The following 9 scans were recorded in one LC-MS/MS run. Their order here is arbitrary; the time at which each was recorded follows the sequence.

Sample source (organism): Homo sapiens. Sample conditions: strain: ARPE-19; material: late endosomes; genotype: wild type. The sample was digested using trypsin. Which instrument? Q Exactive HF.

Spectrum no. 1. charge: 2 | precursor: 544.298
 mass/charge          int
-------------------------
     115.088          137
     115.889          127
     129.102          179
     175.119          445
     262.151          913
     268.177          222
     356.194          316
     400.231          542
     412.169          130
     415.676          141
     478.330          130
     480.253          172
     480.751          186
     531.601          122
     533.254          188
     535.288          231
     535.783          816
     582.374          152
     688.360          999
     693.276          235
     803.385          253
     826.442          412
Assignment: KRDPISESR
Certainty: secure, 99%
Competing matches: none in contention
Ion assignments: 175.12 -> y1 | 262.15 -> y2 | 688.36 -> y6 | 803.39 -> y7 | 480.25 -> y8^2+ | 400.23 -> b3 | 826.44 -> b7 | 268.18 -> b2-NH3 | 535.29 -> parent-H2O^2+ | 535.78 -> parent-NH3^2+ | 480.75 -> y8^2+ M+1
tR = 17.2 min

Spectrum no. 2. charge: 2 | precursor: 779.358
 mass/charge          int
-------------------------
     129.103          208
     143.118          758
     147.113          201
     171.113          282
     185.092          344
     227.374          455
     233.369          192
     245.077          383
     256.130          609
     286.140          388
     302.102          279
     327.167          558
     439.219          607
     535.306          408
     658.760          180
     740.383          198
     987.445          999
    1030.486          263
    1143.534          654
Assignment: GLDEGVSC[Carbamidomethyl]TSIYEK
Certainty: secure, 99%
Competing matches: none in contention
Ion assignments: 147.11 -> y1 | 439.22 -> y3 | 740.38 -> y6 | 987.45 -> y8 | 1143.53 -> y10 | 171.11 -> b2 | 286.14 -> b3 | 129.10 -> y1-H2O | 143.12 -> a2 | 245.08 -> DE internal
tR = 41.0 min

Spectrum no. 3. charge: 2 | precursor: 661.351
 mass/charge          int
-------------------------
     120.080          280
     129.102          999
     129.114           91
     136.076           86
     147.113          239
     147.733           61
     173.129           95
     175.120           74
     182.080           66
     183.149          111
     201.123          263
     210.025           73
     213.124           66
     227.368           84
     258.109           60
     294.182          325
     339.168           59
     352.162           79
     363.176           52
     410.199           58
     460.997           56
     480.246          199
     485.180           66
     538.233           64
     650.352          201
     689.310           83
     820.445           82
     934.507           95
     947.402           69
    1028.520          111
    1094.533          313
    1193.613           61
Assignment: KVC[Carbamidomethyl]NGIGIGEFK
Certainty: secure, 99%
Competing matches: none in contention
Ion assignments: 147.11 -> y1 | 294.18 -> y2 | 480.25 -> y4 | 650.35 -> y6 | 934.51 -> y9 | 1094.53 -> y10 | 1193.61 -> y11 | 1028.52 -> b10 | 129.10 -> y1-H2O | 120.08 -> F immonium
tR = 39.4 min

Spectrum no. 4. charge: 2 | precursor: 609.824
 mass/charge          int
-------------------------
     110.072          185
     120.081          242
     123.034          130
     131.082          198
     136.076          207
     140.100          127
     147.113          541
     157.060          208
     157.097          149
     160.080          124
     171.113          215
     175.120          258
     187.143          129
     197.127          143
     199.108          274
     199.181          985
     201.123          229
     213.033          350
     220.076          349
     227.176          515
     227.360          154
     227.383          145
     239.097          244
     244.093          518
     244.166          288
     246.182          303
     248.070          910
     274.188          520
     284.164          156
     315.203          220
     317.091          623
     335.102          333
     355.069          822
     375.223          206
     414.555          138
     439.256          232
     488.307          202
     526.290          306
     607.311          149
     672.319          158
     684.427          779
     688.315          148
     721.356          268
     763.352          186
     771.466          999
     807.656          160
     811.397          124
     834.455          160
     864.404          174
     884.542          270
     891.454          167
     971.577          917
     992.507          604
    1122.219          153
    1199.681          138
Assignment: SC[Carbamidomethyl]SISPVLEVK
Certainty: secure, 99%
Competing matches: none in contention
Ion assignments: 147.11 -> y1 | 246.18 -> y2 | 375.22 -> y3 | 488.31 -> y4 | 684.43 -> y6 | 771.47 -> y7 | 884.54 -> y8 | 971.58 -> y9 | 248.07 -> b2 | 335.10 -> b3 | 317.09 -> b3-H2O | 220.08 -> a2 | 439.26 -> PVLE internal
tR = 42.0 min

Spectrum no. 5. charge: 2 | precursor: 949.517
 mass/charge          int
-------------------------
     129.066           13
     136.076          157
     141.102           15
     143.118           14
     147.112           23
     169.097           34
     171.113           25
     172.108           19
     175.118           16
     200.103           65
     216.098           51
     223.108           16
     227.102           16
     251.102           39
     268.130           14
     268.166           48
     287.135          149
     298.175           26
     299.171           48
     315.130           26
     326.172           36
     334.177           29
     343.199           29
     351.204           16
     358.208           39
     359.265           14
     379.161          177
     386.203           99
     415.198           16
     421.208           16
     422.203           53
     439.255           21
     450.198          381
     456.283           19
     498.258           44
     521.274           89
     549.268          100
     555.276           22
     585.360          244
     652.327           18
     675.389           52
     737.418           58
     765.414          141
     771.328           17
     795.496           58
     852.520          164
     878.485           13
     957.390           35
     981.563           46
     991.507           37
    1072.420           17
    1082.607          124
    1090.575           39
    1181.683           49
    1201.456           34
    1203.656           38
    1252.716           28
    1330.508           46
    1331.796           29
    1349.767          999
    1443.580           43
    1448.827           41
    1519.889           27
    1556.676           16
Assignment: YSQAVPAVTEGPIPEVLK
Certainty: secure, 99%
Competing matches: none in contention
Ion assignments: 147.11 -> y1 | 359.27 -> y3 | 585.36 -> y5 | 795.50 -> y7 | 852.52 -> y8 | 981.56 -> y9 | 1082.61 -> y10 | 1181.68 -> y11 | 1252.72 -> y12 | 1349.77 -> y13 | 675.39 -> y13^2+ | 1448.83 -> y14 | 251.10 -> b2 | 379.16 -> b3 | 450.20 -> b4 | 549.27 -> b5 | 223.11 -> a2 | 422.20 -> a4 | 521.27 -> a5 | 141.10 -> PA-CO internal | 143.12 -> AV-CO internal | 169.10 -> PA internal | 171.11 -> AV internal | 172.11 -> QA-CO internal | 200.10 -> QA internal | 216.10 -> SQ internal | 227.10 -> PE internal | 268.17 -> AVP internal | 287.14 -> SQA internal | 299.17 -> QAV internal | 326.17 -> PEV internal | 386.20 -> SQAV internal | 439.26 -> IPEV internal | 498.26 -> PAVTE internal | 555.28 -> PAVTEG internal | 136.08 -> Y immonium
tR = 68.2 min

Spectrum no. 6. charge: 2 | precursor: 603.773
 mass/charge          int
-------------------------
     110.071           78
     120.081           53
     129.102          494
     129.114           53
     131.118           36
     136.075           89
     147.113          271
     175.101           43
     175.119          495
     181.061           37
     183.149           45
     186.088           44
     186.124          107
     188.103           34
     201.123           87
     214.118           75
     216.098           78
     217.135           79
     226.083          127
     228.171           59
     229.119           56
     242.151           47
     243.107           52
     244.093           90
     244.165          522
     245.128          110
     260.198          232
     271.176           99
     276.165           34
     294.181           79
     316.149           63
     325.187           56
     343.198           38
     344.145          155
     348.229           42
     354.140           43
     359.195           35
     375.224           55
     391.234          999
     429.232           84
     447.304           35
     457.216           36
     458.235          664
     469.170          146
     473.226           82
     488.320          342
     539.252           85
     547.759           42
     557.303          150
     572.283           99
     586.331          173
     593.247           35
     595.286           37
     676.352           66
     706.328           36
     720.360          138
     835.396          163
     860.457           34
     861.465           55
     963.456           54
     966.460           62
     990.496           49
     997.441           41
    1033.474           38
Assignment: ENQDYVPGER
Certainty: secure, 99%
Competing matches: none in contention
Ion assignments: 175.12 -> y1 | 458.24 -> y4 | 557.30 -> y5 | 720.36 -> y6 | 835.40 -> y7 | 963.46 -> y8 | 539.25 -> y9^2+ | 244.09 -> b2 | 473.23 -> y8-H2O^2+ | 226.08 -> b2-H2O | 354.14 -> b3-H2O | 469.17 -> b4-H2O | 216.10 -> a2 | 129.11 -> R immonium | 136.08 -> Y immonium
tR = 23.6 min

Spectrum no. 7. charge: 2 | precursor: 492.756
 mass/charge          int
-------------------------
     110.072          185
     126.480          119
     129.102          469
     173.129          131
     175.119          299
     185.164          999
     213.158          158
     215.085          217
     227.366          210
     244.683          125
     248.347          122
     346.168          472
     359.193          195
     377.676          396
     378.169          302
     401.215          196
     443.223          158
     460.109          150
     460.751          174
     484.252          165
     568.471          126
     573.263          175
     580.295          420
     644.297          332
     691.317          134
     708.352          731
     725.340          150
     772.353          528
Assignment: VIQAM[Oxidation]NHR
Certainty: secure, 99%
Competing matches: none in contention
Ion assignments: 175.12 -> y1 | 573.26 -> y4 | 644.30 -> y5 | 772.35 -> y6 | 443.22 -> y7^2+ | 213.16 -> b2 | 580.30 -> y5-CH4SO | 708.35 -> y6-CH4SO | 378.17 -> y6-NH3^2+ | 185.16 -> a2 | 484.25 -> parent-NH3^2+ | 110.07 -> H immonium
tR = 16.3 min

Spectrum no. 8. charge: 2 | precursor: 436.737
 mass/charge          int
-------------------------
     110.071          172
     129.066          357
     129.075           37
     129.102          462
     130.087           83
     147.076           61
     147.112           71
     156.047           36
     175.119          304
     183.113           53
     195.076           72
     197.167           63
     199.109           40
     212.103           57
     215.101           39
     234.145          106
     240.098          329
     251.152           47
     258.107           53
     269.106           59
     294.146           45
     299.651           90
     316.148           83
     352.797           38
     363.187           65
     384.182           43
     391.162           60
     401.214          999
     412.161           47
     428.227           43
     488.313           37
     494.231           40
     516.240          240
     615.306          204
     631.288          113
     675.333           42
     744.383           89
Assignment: KLHMESK
Certainty: secure, 99%
Competing matches: none in contention
Ion assignments: 147.11 -> y1 | 234.15 -> y2 | 363.19 -> y3 | 494.23 -> y4 | 631.29 -> y5 | 316.15 -> y5^2+ | 744.38 -> y6 | 129.10 -> y1-H2O | 130.09 -> y1-NH3 | 428.23 -> parent-NH3^2+ | 110.07 -> H immonium
tR = 17.4 min

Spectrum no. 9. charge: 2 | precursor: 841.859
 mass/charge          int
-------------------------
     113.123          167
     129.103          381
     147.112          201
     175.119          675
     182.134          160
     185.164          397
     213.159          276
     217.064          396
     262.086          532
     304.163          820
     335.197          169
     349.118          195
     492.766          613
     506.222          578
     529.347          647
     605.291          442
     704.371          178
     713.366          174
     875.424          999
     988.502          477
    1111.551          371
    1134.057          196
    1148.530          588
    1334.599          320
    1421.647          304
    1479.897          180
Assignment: M[Oxidation]NSGEC[Carbamidomethyl]LGNVVSDER
Certainty: secure, 99%
Competing matches: none in contention
Ion assignments: 175.12 -> y1 | 304.16 -> y2 | 506.22 -> y4 | 605.29 -> y5 | 875.42 -> y8 | 988.50 -> y9 | 1148.53 -> y10 | 1334.60 -> y12 | 1421.65 -> y13 | 262.09 -> b2 | 349.12 -> b3
tR = 32.5 min